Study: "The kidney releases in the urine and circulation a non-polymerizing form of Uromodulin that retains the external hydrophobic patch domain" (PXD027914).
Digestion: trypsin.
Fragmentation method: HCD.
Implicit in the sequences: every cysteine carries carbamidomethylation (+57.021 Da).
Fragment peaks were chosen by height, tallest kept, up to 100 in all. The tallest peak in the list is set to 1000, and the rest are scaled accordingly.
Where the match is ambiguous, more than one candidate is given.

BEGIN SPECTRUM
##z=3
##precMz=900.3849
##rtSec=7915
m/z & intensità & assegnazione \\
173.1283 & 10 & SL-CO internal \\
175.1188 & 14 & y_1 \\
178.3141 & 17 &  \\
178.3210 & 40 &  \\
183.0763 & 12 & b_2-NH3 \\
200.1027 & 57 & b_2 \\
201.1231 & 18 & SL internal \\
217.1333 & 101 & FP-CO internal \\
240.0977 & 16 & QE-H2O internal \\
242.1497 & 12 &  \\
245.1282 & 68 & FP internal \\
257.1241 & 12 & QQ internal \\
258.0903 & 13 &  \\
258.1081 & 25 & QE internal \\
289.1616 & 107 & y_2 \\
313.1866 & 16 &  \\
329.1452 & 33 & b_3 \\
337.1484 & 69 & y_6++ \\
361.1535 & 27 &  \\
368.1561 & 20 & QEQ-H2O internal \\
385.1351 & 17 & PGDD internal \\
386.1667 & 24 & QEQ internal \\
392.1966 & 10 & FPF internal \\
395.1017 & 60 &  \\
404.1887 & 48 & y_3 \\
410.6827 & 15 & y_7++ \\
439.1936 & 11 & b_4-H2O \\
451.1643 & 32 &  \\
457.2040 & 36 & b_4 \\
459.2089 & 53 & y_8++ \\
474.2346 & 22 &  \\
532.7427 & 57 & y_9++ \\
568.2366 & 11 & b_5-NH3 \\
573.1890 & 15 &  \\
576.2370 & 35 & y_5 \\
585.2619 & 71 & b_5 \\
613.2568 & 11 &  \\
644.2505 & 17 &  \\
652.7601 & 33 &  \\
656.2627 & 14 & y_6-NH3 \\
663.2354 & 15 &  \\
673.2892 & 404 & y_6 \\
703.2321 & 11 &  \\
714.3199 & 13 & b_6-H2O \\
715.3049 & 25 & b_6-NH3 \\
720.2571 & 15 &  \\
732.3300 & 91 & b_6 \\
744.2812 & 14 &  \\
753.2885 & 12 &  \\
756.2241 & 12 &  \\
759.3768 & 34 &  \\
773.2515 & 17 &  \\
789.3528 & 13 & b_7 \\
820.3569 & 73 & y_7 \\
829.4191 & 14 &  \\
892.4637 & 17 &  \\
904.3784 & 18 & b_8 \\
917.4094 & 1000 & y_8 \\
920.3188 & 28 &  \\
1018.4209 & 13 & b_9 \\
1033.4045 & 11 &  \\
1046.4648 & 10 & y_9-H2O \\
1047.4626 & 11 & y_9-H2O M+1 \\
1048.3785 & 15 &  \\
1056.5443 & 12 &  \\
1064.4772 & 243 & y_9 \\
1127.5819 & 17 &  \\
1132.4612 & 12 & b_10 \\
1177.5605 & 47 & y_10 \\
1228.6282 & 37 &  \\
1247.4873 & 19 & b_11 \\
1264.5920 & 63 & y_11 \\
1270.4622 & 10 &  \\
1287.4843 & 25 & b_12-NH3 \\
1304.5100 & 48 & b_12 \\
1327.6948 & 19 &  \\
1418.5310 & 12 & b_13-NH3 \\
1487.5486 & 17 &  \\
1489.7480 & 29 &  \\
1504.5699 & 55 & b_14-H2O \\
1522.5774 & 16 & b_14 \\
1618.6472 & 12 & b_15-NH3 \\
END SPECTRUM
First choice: AQEQQFGDNNDGMSLFPFPGDDNR [very high, 99%]
Molecular formula: C114H163N33O42S
Theoretical neutral mass: 2698.1354 Da
Precursor mass error: -0.9 ppm
Bonds covered: 21 of 23
Measured neutral mass: 2698.133 Da
Residues whose order the peaks leave open: A1-Q2, G20-D21